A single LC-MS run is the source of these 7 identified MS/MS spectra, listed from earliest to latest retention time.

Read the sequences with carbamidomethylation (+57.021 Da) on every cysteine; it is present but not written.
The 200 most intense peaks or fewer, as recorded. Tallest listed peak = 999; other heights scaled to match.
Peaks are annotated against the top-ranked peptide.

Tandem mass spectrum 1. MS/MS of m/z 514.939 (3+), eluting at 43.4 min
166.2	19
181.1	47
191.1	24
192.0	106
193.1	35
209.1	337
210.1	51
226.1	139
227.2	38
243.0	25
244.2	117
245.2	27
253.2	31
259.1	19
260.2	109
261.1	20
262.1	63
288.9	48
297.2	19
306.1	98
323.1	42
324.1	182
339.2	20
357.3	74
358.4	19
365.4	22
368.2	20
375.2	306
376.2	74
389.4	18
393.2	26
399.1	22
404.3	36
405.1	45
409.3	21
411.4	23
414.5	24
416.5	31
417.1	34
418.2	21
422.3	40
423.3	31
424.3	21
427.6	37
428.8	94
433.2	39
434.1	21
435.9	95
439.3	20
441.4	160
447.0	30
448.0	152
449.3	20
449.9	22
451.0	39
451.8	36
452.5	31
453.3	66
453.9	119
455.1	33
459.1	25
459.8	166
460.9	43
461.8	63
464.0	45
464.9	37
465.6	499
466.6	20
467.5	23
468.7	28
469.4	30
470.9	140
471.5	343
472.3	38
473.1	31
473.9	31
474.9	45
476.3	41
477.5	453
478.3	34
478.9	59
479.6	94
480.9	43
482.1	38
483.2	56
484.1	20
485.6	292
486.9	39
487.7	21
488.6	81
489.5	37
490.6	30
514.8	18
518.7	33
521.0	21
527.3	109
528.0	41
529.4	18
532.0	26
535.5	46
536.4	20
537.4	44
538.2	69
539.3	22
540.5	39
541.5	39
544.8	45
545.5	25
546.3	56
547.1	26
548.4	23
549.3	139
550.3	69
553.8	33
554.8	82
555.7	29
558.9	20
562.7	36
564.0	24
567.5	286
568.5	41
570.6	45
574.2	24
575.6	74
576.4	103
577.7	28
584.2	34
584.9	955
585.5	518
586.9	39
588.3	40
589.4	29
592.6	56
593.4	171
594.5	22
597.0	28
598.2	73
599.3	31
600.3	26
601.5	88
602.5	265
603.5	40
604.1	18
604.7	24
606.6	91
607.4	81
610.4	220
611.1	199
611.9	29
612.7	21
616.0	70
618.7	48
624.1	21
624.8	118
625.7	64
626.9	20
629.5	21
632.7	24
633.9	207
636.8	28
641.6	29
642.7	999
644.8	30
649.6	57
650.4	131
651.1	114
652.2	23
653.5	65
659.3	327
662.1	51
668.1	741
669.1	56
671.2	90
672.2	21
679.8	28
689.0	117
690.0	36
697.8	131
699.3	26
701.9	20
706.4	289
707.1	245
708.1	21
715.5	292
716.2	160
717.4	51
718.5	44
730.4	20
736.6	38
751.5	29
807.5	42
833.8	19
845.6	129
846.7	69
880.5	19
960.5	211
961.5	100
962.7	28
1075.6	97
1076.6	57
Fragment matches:
260.2 y2 +KL
375.2 y3 +D
610.4 y10²⁺
668.1 y11²⁺ +D
209.1 b2 +AH
324.1 b3 +D
651.1 b6 +KAQ
807.5 b7 +R
477.5 b8²⁺ +F
527.3 b9²⁺ +V
584.9 b10²⁺ +D
642.7 b11²⁺ +D
428.8 b11³⁺
706.4 b12²⁺ +K
471.5 b12³⁺
306.1 b3-H2O
376.2 y3 M+1
652.2 b6 M+1
Match: AHDKAQRFVDDKL
Reliability: very strong, 99%
Close rivals: nothing close
Modifications: none | Theoretical neutral mass: 1541.7950 Da | Protein's organism: Schizosaccharomyces pombe

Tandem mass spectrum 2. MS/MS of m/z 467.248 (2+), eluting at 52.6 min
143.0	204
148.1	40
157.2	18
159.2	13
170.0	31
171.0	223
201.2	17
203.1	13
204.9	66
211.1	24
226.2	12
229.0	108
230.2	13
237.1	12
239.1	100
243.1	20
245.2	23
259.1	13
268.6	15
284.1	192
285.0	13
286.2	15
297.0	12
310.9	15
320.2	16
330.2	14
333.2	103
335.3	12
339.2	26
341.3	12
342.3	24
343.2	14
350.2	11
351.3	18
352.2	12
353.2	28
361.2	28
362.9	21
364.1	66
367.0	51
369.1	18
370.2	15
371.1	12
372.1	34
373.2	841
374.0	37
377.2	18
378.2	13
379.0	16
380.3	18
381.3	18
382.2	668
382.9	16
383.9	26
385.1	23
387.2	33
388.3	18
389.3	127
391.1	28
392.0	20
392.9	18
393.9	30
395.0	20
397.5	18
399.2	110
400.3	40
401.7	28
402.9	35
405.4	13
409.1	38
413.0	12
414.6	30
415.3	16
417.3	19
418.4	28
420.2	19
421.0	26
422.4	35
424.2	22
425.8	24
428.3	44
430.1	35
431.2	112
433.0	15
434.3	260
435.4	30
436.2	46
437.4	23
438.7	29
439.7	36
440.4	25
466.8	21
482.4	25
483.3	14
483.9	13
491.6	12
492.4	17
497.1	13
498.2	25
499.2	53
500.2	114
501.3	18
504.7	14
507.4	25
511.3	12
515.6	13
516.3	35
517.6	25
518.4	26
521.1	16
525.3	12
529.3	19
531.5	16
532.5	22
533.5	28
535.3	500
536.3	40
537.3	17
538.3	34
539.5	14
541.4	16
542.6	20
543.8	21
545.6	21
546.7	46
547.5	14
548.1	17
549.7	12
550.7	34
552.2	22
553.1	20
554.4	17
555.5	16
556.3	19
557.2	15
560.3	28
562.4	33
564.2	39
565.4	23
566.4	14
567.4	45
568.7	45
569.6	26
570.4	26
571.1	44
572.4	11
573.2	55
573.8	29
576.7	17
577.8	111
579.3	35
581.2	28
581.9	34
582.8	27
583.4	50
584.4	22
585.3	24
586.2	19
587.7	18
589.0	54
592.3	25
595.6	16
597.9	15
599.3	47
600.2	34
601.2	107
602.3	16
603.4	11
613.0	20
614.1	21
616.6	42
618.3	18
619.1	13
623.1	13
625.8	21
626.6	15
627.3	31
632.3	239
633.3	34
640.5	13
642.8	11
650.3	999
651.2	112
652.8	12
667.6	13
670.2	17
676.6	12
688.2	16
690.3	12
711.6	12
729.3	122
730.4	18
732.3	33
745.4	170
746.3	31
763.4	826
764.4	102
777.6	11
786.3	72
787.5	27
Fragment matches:
148.1 y1 +E
333.2 y3 +KG
434.3 y4 +T
535.3 y5 +T
650.3 y6 +D
763.4 y7 +I
382.2 y7²⁺
171.0 b2 +GI
284.1 b3 +I
399.2 b4 +D
500.2 b5 +T
601.2 b6 +T
729.3 b7 +K
632.3 y6-H2O
745.4 y7-H2O
373.2 y7-H2O²⁺
143.0 a2
400.3 b4 M+1
435.4 y4 M+1
501.3 b5 M+1
536.3 y5 M+1
602.3 b6 M+1
651.2 y6 M+1
730.4 b7 M+1
764.4 y7 M+1
Match: GIIDTTKGE
Reliability: very strong, 99%
Close rivals: nothing close
Modifications: none | Theoretical neutral mass: 932.4815 Da | Protein's organism: Schizosaccharomyces pombe

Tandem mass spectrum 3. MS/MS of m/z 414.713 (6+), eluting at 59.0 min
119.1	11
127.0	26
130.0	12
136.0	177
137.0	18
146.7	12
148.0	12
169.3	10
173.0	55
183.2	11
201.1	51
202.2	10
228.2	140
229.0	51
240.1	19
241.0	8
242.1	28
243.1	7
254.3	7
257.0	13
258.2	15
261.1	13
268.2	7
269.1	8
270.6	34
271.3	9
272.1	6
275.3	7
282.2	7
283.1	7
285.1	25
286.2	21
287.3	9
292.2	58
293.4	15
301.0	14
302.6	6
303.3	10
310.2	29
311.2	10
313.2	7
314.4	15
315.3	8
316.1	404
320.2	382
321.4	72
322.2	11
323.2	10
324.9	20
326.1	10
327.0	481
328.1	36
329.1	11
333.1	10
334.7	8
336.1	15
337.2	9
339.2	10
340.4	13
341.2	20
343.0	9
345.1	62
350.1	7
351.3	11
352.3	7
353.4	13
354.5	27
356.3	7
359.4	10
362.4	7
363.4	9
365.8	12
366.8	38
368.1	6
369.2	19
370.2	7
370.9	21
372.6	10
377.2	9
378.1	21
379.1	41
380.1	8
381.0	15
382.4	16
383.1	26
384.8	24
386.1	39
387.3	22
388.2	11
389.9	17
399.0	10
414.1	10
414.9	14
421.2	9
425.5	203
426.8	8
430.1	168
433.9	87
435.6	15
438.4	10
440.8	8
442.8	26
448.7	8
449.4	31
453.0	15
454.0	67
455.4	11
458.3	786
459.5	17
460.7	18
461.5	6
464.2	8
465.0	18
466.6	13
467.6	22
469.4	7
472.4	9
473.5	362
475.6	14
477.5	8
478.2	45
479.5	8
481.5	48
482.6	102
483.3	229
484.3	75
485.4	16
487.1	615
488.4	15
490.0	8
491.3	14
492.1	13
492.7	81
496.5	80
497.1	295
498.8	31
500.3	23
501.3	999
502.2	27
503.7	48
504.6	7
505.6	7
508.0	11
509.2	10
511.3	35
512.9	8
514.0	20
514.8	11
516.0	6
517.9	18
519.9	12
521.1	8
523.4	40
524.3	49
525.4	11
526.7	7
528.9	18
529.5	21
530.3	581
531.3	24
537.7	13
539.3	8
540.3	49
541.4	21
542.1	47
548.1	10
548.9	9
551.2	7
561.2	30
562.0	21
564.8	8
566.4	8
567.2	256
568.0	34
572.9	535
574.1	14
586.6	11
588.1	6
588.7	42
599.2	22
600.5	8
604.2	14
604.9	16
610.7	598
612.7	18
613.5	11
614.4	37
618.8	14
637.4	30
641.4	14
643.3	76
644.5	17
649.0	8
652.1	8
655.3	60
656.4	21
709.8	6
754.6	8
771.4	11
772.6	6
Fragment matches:
530.3 y14³⁺
572.9 y15³⁺ +Q
610.7 y16³⁺ +L
320.2 b2 +RY
483.3 b3 +Y
540.3 b4 +G
655.3 b5 +D
292.2 a2
473.5 y12³⁺ or y8²⁺
136.0 Imm-Y
484.3 b3 M+1
541.4 b4 M+1
656.4 b5 M+1
Match: RYYGDLQGLNKDDARKKWGAE
Reliability: very strong, 99%
Close rivals: nothing close
Modifications: none | Theoretical neutral mass: 2482.2353 Da | Protein's organism: Schizosaccharomyces pombe

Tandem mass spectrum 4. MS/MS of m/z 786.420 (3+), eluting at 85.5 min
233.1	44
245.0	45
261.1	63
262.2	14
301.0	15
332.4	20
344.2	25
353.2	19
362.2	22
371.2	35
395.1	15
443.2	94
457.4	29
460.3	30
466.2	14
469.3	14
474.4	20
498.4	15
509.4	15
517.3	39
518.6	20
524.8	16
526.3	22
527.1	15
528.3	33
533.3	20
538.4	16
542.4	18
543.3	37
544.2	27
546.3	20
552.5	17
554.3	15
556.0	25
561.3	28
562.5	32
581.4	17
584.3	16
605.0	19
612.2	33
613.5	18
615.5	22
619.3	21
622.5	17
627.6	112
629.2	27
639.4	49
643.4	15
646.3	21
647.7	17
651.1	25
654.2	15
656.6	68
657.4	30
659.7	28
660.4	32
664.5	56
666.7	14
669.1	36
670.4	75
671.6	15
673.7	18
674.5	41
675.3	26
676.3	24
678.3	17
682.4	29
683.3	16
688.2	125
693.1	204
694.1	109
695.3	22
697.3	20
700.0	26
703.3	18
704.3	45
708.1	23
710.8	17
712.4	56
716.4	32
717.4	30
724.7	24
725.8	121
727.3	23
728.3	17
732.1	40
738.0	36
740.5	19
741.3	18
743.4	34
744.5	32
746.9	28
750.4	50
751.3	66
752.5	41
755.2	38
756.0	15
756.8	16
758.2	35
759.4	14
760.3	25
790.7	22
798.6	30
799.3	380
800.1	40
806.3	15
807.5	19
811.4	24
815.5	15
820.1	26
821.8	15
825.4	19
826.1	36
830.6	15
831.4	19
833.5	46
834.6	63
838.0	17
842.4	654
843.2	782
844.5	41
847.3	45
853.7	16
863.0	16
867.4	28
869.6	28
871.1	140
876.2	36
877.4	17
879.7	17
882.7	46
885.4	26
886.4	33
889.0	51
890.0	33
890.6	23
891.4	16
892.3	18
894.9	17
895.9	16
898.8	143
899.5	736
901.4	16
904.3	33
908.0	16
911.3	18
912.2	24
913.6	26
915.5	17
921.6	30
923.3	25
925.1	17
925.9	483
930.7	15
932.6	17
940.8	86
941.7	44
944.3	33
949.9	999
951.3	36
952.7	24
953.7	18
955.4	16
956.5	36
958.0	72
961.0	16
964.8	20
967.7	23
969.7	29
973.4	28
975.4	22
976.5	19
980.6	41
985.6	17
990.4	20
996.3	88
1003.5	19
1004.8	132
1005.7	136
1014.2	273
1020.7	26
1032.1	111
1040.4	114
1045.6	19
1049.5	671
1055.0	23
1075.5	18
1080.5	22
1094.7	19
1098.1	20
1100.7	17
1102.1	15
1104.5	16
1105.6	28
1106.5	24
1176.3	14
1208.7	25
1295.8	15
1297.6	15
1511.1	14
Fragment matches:
517.3 y4
646.3 y5 +E
693.1 y12²⁺
799.3 y14²⁺ +PD
842.4 y15²⁺ +S
898.8 y16²⁺ +L
949.9 y17²⁺ +T
460.3 b4
561.3 b5 +T
674.5 b6 +L
973.4 b9 +SPD
443.2 b4-NH3
940.8 y17-H2O²⁺ or y17-NH3²⁺
1004.8 y18-H2O²⁺ or y18-NH3²⁺
1049.5 y19²⁺ or b19²⁺
Match: FLAQTLSPDANVRLNAEKQLE
Reliability: very strong, 99%
Close rivals: nothing close
Modifications: none | Theoretical neutral mass: 2356.2387 Da | Protein's organism: Schizosaccharomyces pombe

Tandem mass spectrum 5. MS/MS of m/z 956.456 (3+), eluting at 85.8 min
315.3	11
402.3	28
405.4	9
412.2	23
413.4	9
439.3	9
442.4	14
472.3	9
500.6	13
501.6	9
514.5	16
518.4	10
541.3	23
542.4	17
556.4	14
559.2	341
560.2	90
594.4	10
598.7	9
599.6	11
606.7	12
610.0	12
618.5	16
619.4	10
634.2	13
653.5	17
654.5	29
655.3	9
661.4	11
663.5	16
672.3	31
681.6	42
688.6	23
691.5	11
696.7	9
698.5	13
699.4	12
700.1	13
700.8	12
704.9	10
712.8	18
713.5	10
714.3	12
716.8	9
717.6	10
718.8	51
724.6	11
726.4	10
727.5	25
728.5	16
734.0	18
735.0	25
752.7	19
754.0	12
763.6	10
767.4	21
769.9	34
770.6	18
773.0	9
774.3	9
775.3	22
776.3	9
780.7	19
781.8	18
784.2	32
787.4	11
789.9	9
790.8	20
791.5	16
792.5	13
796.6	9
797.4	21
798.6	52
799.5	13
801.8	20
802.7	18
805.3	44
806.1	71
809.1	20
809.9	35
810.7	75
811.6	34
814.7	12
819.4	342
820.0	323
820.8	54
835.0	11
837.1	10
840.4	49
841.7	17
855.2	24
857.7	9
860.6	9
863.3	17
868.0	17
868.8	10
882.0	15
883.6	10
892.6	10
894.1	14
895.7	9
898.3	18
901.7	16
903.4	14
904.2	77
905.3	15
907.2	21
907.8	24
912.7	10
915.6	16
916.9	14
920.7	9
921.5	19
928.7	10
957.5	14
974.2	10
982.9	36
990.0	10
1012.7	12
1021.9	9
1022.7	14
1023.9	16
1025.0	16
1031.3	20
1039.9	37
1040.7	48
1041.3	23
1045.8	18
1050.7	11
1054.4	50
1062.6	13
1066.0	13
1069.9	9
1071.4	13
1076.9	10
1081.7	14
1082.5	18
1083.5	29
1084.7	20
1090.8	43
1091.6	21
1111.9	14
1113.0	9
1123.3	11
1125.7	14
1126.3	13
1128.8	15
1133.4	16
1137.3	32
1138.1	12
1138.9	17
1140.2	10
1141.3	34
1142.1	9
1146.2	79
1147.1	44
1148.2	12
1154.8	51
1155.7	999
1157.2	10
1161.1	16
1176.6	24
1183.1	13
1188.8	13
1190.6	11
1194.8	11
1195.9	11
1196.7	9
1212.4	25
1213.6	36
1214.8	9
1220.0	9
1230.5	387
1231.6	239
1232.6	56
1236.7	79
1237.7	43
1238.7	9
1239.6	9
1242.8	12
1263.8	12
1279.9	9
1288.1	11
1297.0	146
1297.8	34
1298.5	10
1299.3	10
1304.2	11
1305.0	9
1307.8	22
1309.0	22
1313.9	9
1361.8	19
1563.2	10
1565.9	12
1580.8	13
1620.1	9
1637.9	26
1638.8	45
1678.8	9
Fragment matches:
559.2 y5
904.2 y8 +DTE
1230.5 y12
402.3 b4
840.4 b8
769.9 b14²⁺
1637.9 b15 +V
819.4 b15²⁺
1039.9 b20²⁺
1297.0 b25²⁺
1212.4 y12-H2O
560.2 y5 M+1
905.3 y8 M+1
1231.6 y12 M+1
Match: SDKAPDLIELNRDAVPASADTEPGEQE
Reliability: very strong, 99%
Close rivals: nothing close
Modifications: none | Theoretical neutral mass: 2866.3468 Da | Protein's organism: Schizosaccharomyces pombe

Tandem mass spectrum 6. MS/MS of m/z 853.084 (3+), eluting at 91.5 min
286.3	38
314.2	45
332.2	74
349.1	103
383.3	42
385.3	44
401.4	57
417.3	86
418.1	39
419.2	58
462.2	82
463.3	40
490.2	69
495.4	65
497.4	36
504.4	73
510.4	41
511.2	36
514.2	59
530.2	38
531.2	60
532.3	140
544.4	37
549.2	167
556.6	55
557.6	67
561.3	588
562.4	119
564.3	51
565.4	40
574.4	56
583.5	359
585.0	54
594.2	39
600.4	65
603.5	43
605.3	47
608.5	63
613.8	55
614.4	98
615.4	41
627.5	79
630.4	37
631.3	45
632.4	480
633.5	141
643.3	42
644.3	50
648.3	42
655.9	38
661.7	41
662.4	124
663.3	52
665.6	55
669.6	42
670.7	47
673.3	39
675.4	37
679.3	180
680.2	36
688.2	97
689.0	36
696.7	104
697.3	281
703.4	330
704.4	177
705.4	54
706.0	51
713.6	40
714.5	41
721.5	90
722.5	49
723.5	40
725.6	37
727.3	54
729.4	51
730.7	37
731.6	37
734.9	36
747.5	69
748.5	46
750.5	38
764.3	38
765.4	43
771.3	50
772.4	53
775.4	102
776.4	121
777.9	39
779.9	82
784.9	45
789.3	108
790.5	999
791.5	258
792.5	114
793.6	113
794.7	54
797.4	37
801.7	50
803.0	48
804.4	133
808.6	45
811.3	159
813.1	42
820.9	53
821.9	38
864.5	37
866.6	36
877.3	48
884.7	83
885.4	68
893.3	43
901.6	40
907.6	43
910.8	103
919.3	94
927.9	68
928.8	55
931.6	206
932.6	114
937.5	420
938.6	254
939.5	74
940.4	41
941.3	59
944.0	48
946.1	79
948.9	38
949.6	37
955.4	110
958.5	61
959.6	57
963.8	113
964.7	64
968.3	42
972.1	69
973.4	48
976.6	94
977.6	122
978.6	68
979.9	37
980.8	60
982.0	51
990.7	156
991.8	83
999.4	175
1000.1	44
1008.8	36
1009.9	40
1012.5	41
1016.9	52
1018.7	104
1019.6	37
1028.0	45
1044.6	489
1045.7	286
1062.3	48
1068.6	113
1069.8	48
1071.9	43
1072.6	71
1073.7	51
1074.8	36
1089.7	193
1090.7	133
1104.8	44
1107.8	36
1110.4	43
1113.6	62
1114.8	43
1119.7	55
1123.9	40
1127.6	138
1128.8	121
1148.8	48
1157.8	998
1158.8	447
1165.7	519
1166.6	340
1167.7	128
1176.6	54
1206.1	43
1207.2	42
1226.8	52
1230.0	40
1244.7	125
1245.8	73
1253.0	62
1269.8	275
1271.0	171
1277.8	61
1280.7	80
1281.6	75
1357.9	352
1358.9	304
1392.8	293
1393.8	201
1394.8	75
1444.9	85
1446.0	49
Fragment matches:
417.3 y3 +IRE
504.4 y4 +S
561.3 y5 +G
632.4 y6 +A
703.4 y7 +A
790.5 y8 +S
937.5 y9 +F
1068.6 y10 +M
1165.7 y11 +P
583.5 y11²⁺
1280.7 y12 +D
600.4 b7
976.6 b10 +KTF
1089.7 b11 +L
1176.6 b12 +S
1277.8 b13 +T
1392.8 b14 +D
884.7 b17²⁺ +PMF
963.8 b19²⁺ +SA
999.4 b20²⁺ +A
1127.6 b23²⁺ +GSI
614.4 y6-H2O
1018.7 b21-H2O²⁺
562.4 y5 M+1
633.5 y6 M+1
704.4 y7 M+1
938.6 y9 M+1
1069.8 y10 M+1
1090.7 b11 M+1
1166.6 y11 M+1
1281.6 y12 M+1
1393.8 b14 M+1
Match: VGGNSNAKTFLSTDPMFSAAGSIRE
Reliability: very strong, 99%
Close rivals: nothing close
Modifications: none | Theoretical neutral mass: 2556.2279 Da | Protein's organism: Schizosaccharomyces pombe

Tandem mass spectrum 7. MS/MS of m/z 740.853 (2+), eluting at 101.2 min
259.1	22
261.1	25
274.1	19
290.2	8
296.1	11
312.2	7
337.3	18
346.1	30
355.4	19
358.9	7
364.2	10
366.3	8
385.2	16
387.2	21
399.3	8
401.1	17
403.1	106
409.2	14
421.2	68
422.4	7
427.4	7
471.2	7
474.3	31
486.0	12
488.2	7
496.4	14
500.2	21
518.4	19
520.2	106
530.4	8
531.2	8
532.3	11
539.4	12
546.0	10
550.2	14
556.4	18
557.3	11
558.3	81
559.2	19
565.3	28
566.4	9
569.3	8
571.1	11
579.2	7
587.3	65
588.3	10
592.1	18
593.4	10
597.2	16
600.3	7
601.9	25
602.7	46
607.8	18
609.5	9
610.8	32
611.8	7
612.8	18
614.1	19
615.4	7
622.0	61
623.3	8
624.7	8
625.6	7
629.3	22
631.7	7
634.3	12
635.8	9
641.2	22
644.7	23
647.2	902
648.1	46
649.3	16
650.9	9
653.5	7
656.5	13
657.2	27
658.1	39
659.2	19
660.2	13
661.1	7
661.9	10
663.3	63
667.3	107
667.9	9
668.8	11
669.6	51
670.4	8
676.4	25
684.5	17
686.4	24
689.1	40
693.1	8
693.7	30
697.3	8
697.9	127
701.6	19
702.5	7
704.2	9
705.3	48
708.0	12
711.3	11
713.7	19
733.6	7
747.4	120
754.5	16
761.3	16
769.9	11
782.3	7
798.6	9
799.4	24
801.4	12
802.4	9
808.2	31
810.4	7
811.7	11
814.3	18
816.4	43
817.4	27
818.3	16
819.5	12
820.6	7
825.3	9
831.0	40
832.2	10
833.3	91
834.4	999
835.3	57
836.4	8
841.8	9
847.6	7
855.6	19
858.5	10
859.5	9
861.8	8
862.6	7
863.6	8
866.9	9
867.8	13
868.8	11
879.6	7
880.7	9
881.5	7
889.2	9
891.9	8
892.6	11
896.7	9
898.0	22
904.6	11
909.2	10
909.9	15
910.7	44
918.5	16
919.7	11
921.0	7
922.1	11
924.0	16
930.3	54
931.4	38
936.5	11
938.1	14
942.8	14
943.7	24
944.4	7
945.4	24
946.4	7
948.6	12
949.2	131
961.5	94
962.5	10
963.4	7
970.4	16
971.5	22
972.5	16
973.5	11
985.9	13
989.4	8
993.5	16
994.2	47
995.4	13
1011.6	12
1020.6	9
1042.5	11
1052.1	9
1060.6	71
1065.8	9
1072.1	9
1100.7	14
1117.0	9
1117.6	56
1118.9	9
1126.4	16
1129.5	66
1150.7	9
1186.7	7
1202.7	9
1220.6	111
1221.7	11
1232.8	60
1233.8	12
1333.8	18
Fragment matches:
261.1 y2 +LE
647.2 y5 +PEC
833.3 y7 +VS
961.5 y8 +K
1117.6 y10 +GV
676.4 y12²⁺ +FS
520.2 b5
747.4 b7 +KV
834.4 b8 +S
1220.6 b11 +PEC
629.3 y5-H2O
259.1 b2-H2O
346.1 b3-H2O
403.1 b4-H2O or y3-H2O
667.3 b12²⁺ or y12-H2O²⁺
648.1 y5 M+1
835.3 b8 M+1
962.5 y8 M+1
1221.7 b11 M+1
Match: [Acetyl]-SFSGVKVSPECLE
Reliability: very strong, 99%
Close rivals: nothing close
Modifications: acetylation on the N-terminus | Theoretical neutral mass: 1479.6915 Da | Protein's organism: Schizosaccharomyces pombe

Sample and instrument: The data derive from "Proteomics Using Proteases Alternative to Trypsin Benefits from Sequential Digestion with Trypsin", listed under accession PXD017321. Source organism: Schizosaccharomyces pombe OY26. Measured on LTQ Orbitrap Elite (CID). The fragment scans are low resolution (about ±0.5 m/z).